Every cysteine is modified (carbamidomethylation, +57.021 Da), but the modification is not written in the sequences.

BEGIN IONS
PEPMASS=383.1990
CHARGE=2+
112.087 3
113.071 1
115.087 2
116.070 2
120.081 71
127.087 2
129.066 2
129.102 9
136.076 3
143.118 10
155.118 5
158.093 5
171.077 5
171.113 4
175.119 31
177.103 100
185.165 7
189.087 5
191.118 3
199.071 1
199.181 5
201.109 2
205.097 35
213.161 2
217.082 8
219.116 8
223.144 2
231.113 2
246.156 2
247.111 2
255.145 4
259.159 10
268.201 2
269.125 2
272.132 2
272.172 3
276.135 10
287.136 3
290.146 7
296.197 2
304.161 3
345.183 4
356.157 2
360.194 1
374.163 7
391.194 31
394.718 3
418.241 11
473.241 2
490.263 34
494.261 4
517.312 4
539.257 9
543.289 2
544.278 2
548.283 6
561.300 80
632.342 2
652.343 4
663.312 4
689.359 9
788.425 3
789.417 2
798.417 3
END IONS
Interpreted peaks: 112.087 [Imm-R-17]; 120.081 [Imm-F]; 143.118 [int(AV-28)]; 158.093 [y1-17]; 171.113 [int(AV)]; 175.119 [y1]; 177.103 [a2]; 189.087 [int(SE-28)]; 199.071 [int(SE-18)]; 205.097 [b2]; 217.082 [int(SE)]; 276.135 [b3]; 287.136 [y2-17]; 304.161 [y2]; 374.163 [y3-17]; 391.194 [y3]; 473.241 [y4-17]; 490.263 [y4]; 543.289 [y5-18]; 544.278 [y5-17]; 561.300 [y5]
Peptide: GFAVSER
ID confidence: secure, 99%
Not ruled out: none close
Elemental formula: C33H52N10O11
Precursor mass error: +2.3 ppm
Explained intensity: 73%
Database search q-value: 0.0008
Taxon: Homo sapiens
Residues whose order the peaks leave open: G1-F2

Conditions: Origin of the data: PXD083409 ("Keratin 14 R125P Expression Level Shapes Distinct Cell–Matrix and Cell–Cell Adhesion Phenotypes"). The sample was obtained from Homo sapiens. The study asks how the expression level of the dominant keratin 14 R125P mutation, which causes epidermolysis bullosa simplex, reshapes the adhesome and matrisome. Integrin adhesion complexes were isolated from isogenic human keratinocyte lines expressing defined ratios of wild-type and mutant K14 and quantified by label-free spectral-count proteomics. Conditions of this sample: material: integrin adhesion complexes from keratinocytes; time: 72 h culture; extract: DTBP-crosslinked integrin adhesion complex isolation, in-gel trypsin digestion. Peptides were generated by digestion with trypsin. The instrument used was Q Exactive HF.